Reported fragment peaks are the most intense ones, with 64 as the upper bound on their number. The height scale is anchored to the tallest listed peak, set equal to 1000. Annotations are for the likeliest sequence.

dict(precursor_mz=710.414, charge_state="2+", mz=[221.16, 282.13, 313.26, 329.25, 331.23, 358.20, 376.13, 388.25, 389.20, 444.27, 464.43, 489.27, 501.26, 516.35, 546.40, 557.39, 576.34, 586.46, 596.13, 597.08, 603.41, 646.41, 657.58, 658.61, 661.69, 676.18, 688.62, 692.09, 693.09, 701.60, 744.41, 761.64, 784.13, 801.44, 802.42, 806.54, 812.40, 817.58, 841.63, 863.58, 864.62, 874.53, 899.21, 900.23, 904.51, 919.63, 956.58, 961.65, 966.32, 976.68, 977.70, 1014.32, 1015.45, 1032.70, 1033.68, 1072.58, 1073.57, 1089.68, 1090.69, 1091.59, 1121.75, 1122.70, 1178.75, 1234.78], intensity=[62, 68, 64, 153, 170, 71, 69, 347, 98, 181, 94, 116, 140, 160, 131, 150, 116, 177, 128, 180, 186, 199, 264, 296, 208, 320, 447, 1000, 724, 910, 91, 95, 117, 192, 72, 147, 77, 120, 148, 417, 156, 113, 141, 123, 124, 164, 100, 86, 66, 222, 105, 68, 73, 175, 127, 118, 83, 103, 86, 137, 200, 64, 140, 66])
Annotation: 701.60 (p-H2O++), 863.58 (y7), 976.68 (y8), 646.41 (y11++), 603.41 (y5), 444.27 (b4), 331.23 (y3), 516.35 (y4), 864.62 (y7 13C), 329.25 (b3), 557.39 (b5), 1178.75 (y10), 1091.59 (y9), 546.40 (y9++), 904.51 (b8), 817.58 (b7), 1072.58 (b9-NH3), 977.70 (y8 13C), 1089.68 (b9), 1090.69 (b9 13C), 1073.57 (b9-NH3 13C), 313.26 (y3-H2O)
First choice: KLSDIFLSK(+57.02)PSK [50%]; alternatively KLSD(+57.02)IFLSKPSK [20%]
Same sequence; the site is what is uncertain.
Precursor neutral mass: 1418.813 Da

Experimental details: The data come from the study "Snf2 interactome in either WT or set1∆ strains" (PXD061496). Organism of origin: Saccharomyces cerevisiae. The study asks whether the histone H3K4 methyltransferase complex SET1C/COMPASS interacts with and methylates the SWI/SNF remodeler subunit Snf2 in vivo. GFP-tagged Snf2 was affinity-purified with GFP nanobodies from wild-type and set1 deletion yeast strains (three biological replicates each, plus untagged controls), and co-purifying proteins and modifications were identified by LC-MS/MS. Snf2-GFP nanobody pull-downs; proteins stacked in NuPAGE gel, in-gel trypsin digestion. The sample: material: Snf2-GFP affinity purification; extract: GFP nanobody pull-down, in-gel trypsin digest. The digestion used trypsin. Mass spectrometer used: Orbitrap Fusion. Fragment masses are of low resolution, good to about 0.5 m/z.